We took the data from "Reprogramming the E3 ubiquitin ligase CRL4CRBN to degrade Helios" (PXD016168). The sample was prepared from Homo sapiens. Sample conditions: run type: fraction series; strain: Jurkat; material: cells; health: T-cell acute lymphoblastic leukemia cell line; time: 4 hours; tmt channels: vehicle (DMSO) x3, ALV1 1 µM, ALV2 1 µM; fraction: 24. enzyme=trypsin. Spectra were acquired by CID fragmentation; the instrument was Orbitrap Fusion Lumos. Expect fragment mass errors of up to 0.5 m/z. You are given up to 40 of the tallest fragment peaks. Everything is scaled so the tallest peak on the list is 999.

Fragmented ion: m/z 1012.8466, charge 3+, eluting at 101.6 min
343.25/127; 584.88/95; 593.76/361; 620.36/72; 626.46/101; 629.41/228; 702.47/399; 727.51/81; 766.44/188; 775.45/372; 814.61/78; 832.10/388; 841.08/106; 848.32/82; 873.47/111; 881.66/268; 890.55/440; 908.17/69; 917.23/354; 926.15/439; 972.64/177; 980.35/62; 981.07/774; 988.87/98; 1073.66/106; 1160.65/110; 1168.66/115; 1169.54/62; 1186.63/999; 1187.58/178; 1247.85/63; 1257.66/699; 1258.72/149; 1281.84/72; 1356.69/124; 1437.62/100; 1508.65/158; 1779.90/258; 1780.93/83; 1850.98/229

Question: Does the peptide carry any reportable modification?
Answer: Yes, list a TMT 6/10/11-plex tag on the N-terminus and a TMT 6/10/11-plex tag on K26.

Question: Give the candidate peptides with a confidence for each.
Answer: [TMT6plex]-IPSVTSGTTSSSNTMVAPTDGNPDNK[TMT6plex]
Match confidence: 99%

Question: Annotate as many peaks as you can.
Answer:
mz,ion
343.25,b1
593.76,y9 2+
620.36,y10-H2O 2+
626.46,b4
629.41,y10 2+
702.47,y4
727.51,b5
766.44,b14-H2O 2+
775.45,b14 2+
814.61,b6
832.10,b15-H2O 2+
841.08,b15 2+
873.47,y6
881.66,b16-H2O 2+
890.55,b16 2+
917.23,b17-H2O 2+
926.15,b17 2+
972.64,b8
1073.66,b9
1160.65,b10
1186.63,y9
1187.58,y9 13C
1247.85,b11
1257.66,y10
1258.72,y10 13C
1356.69,y11
1779.90,b16
1780.93,b16 13C
1850.98,b17

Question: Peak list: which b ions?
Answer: b1, b4, b5, b6, b8, b9, b10, b11, b14, b15, b16 and b17.